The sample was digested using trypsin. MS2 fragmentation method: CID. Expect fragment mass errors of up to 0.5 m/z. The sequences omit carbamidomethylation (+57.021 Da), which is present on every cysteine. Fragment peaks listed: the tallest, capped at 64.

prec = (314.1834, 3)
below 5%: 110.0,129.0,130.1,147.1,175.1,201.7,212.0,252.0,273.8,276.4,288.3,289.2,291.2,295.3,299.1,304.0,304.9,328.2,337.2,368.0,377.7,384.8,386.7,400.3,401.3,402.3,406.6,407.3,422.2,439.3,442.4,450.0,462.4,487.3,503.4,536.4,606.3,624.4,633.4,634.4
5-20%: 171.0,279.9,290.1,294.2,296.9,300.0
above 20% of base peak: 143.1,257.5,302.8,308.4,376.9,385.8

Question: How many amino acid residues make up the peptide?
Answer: Residues: 8.

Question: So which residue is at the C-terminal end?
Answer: It is lysine (K).

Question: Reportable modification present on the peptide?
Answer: No modification to report.

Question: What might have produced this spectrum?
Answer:
1. GIHPNFKK | 0.99

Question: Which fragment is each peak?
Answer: imm. H 110.0 | a(2) 143.1 | y(1) 147.1 | b(2) 171.0 | y(6)+++ 257.5 | b(3)-H2O 290.1 | parent-H2O+++ 308.4 | y(6)-H2O++ 376.9 | y(6)++ 385.8 | y(5) 633.4 | y(5) isotope 634.4

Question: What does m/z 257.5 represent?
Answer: m/z 257.5 is labelled y(6)+++, which refers to the last 6 residues (HPNFKK), charge 3+.

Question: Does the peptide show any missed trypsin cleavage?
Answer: The missed-cleavage count is 1, with no cut after K7.

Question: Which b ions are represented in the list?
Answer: b2.